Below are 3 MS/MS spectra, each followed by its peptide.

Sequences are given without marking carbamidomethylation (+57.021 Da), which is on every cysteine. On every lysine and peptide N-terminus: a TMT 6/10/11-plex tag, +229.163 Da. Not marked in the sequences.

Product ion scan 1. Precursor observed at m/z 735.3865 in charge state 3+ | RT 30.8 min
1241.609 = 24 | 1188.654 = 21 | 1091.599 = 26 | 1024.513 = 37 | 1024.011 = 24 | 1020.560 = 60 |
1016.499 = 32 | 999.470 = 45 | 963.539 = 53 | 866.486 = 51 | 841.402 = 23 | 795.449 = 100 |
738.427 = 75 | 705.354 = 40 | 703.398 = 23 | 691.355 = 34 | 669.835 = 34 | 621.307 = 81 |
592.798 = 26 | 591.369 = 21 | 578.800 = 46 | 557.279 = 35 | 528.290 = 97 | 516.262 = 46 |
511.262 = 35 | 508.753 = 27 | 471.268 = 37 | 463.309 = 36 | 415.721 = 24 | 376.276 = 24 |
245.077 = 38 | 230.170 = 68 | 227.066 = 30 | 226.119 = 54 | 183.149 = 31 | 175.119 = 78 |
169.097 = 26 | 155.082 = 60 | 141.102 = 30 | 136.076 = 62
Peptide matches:
#1 NGDRGETGPAGPAGPIGPAGAR, probability 0.99
Fragment matches: 141.102 [int(PA-CO)] | 155.082 [int(GP)] | 169.097 [int(PA)] | 175.119 [y1+] | 226.119 [int(GPA)] | 230.170 [intact tag] | 471.268 [y5+] | 508.753 [b8++] | 511.262 [y6-NH3+] | 516.262 [b3+] | 528.290 [y6+] | 557.279 [b9++] | 592.798 [b10++] | 621.307 [b11++] | 669.835 [b12++] | 705.354 [b13++] | 738.427 [y8+] | 795.449 [y9+] | 841.402 [b6-NH3+] | 866.486 [y10+] | 963.539 [y11+] | 999.470 [b8-NH3+] | 1016.499 [b8+] | 1020.560 [y12+] | 1091.599 [y13+] | 1188.654 [y14+] | 1241.609 [b11+]

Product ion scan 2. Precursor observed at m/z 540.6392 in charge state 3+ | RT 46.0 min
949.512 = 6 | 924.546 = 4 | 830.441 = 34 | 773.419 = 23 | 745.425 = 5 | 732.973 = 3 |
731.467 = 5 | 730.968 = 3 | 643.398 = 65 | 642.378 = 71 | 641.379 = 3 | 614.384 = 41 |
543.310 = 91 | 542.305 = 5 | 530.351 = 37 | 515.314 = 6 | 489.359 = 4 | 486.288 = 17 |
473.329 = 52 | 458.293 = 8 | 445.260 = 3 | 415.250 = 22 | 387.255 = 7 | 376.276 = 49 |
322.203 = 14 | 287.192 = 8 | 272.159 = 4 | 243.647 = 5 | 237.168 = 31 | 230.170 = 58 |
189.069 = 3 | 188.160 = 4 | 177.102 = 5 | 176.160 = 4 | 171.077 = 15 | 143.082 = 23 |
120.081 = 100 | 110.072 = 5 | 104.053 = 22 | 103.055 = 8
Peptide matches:
#1 GQAGVMGFP[+15.9949]GPK, probability 0.99
Fragment matches: 104.053 [imm. M] | 120.081 [imm. F] | 143.082 [int(P[+15.9949]G-CO)] | 171.077 [int(P[+15.9949]G)] | 189.069 [int(MG)] | 230.170 [intact tag] | 237.168 [y2++] | 287.192 [b1+] | 322.203 [y4++] | 376.276 [y1+] | 387.255 [a2+] | 415.250 [b2+] | 458.293 [a3+] | 473.329 [y2+] | 486.288 [b3+] | 515.314 [a4+] | 530.351 [y3+] | 543.310 [b4+] | 614.384 [a5+] | 642.378 [b5+] | 643.398 [y4+] | 745.425 [a6+] | 773.419 [b6+] | 830.441 [b7+]

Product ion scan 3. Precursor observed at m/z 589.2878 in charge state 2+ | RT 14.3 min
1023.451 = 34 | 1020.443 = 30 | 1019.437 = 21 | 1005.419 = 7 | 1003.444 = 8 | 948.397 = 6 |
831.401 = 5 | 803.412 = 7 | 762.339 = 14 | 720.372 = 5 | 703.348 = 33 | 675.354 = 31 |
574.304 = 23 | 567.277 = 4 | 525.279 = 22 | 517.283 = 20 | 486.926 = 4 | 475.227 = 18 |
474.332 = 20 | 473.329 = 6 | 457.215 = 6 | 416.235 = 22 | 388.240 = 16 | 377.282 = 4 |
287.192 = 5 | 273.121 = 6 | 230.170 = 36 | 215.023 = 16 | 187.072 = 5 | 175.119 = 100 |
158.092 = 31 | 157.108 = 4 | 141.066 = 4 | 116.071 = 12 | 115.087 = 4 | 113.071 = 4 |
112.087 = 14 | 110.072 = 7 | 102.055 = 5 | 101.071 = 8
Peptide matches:
#1 GETGEQGDR, probability 0.99
Fragment matches: 101.071 [imm. Q] | 102.055 [imm. E] | 112.087 [imm. R-NH3] | 157.108 [y1-H2O+] | 158.092 [y1-NH3+] | 175.119 [y1+] | 187.072 [int(GE)] | 230.170 [intact tag] | 273.121 [y2-NH3+] | 287.192 [b1+] | 388.240 [a2+] | 416.235 [b2+] | 457.215 [y4-H2O+] | 475.227 [y4+] | 517.283 [b3+] | 574.304 [b4+] | 675.354 [a5+] | 703.348 [b5+] | 762.339 [y7+] | 803.412 [a6+] | 831.401 [b6+]

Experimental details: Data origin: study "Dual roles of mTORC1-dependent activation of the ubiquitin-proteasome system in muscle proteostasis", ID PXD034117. The sample was sourced from Mus musculus. Digestion protease: trypsin. Data acquired on Q Exactive HF.